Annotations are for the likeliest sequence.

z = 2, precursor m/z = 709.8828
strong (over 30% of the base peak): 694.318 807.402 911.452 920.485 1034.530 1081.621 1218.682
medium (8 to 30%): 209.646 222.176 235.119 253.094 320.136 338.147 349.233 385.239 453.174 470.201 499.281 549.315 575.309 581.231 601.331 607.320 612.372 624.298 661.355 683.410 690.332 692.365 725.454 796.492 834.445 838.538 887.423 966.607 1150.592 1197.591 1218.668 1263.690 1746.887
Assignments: 222.176 [y2 +AK(+4.03)], 385.239 [y3 +Y], 499.281 [y4 +N], 612.372 [y5 +L], 725.454 [y6 +L], 838.538 [y7 +L], 1081.621 [y9 +DQ], 1218.682 [y10 +H], 338.147 [b3 +AEH], 453.174 [b4 +D], 581.231 [b5 +Q], 694.318 [b6 +L], 807.402 [b7 +L], 920.485 [b8 +L], 1034.530 [b9 +N], 1197.591 [b10 +Y], 601.331 [y10-17^2], 320.136 [b3-18], 253.094 [internal-HD]
Possible peptides:
  AEHDQLLLNYAK(+4.03), 99%
Elemental formula: C63H95[2H]4N17O20 | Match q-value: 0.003 | Source protein: Lamin-B1 (LMNB1, P20700) | Protein positions: 112-123 | Taxon: Homo sapiens | Observed mass: 1417.751 Da | Order taken from the database: A1-E2, A11-K12

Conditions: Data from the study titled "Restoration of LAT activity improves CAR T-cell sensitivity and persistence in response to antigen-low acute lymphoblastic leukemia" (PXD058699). The analysed material came from Homo sapiens. The enzyme used for digestion was trypsin. Mass spectrometer used: Q Exactive HF-X. Note that fragments of known charge are reported as if singly charged.